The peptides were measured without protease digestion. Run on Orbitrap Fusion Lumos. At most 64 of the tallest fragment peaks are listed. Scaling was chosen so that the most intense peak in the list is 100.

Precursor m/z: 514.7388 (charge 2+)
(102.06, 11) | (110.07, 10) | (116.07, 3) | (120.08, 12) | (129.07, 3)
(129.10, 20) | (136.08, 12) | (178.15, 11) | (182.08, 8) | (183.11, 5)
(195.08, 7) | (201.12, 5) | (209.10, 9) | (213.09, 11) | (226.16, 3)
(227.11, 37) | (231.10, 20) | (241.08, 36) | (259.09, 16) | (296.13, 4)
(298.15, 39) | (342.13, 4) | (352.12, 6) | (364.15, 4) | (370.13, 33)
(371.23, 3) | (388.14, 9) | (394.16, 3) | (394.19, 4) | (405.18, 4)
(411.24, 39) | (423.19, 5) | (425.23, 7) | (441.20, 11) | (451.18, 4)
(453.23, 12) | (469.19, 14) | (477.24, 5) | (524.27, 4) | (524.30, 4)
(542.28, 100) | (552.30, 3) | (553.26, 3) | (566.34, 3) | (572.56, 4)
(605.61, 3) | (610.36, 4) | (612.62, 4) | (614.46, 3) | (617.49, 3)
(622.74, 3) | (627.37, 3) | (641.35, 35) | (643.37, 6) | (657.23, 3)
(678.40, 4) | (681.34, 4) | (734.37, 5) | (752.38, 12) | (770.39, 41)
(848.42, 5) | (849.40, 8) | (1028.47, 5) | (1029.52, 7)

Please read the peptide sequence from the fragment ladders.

Since the precursor at m/z 514.7388 has charge 2+, its neutral mass is 1027.463 Da.

With water plus a proton (19.018) as the starting point, the y ladder from the C-terminus reads:
y2 227.11: +208.09 = a gap that may be A + H (this step gives no order)
y3 298.15: +71.04 = A
y4 411.24: +113.09 = L/I
y5 542.28: +131.04 = M
y6 641.35: +99.07 = V
y7 770.39: +129.04 = E
What is left from the last y ion to MH+: 258.08 = possibly E + E

b series, read from the N-terminus, beginning at a proton (1.007):
b2 259.09: +258.08 = possibly E + E
b3 388.14: +129.05 = E

The steps fix <gap 258.08>EVMLA<gap 208.09>, where a mass stands for residues that they leave open. Read L as L or I.

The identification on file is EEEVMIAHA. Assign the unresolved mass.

258.08 = EE (calculated 258.085)
208.09 = HA (calculated 208.096)
Whole peptide: calculated 1027.464 Da, measured 1027.463.

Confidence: 99%
Ions assigned:
m/z 102.06: a1
m/z 110.07: imm(H)
m/z 209.10: y2-18
m/z 227.11: y2
m/z 231.10: a2
m/z 241.08: b2-18
m/z 259.09: b2
m/z 298.15: y3
m/z 370.13: b3-18
m/z 388.14: b3
m/z 411.24: y4
m/z 453.23: int MIAH
m/z 469.19: b4-18
m/z 542.28: y5
m/z 641.35: y6
m/z 752.38: y7-18
m/z 770.39: y7
m/z 1028.47: parent